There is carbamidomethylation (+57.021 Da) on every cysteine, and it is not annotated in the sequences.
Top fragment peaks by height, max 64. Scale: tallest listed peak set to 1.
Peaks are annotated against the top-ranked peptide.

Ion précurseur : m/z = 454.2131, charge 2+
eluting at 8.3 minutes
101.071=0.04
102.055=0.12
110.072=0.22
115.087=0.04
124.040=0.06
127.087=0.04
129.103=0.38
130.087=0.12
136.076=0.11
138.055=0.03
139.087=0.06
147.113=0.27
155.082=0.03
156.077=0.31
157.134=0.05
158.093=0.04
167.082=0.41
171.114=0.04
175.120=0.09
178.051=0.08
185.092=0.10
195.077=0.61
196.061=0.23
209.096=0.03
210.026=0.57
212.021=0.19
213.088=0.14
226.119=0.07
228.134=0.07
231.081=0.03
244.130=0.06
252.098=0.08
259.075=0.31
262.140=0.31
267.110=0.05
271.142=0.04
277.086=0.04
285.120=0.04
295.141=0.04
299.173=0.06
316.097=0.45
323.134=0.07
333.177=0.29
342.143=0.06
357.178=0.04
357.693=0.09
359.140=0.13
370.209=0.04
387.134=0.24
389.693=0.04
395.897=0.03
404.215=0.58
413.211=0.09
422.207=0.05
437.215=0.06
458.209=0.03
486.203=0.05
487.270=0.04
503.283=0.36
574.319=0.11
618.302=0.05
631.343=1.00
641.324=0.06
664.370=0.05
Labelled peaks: [(147.11, "y1+ +K"), (262.14, "y2+ +D"), (333.18, "y3+ +A"), (404.22, "y4+ +A"), (503.28, "y5+ +V"), (574.32, "y6+ +A"), (631.34, "y7+ +G"), (389.69, "y8++ +M[Oxidation]"), (277.09, "b2+ +EM[Oxidation]"), (129.10, "y1-H2O+"), (130.09, "y1-NH3+"), (244.13, "y2-H2O+"), (357.69, "y8-CH4SO++"), (213.09, "b2-CH4SO+"), (259.08, "b2-H2O+"), (316.10, "b3-H2O+"), (387.13, "b4-H2O+"), (486.20, "b5-H2O+"), (102.06, "a1+"), (171.11, "internal AV"), (228.13, "internal GAV"), (299.17, "internal GAVA"), (357.18, "internal VAAD")]
Possible peptides:
1. EM[Oxidation]GAVAADK 0.99
PTMs: oxidation on M2
Calculated mass: 906.4117 Da
Error: -0.0 ppm
Explained intensity: 54%
Cleavages seen: 8 of 8
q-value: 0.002
Protein match: BAG family molecular chaperone regulator 3 (BAG3, O95817)
Position in protein: 526-534
Organism: Homo sapiens
Measured neutral mass: 906.412 Da
Termini: one end was not made by the enzyme
Residues the ladder does not order: none

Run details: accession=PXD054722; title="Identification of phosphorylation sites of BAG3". The origin of the sample is Homo sapiens. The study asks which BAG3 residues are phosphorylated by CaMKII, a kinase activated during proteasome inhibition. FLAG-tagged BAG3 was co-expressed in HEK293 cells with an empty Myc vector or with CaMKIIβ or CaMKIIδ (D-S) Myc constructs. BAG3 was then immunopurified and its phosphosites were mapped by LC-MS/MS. Sample details: strain: HEK293; material: cells; genotype: BAG3-FLAG + empty Myc vector; extract: anti-FLAG immunoprecipitate, BAG3 gel band, trypsin digest. Protein digestion was performed with trypsin. The instrument was Q Exactive, and the fragmentation method was HCD.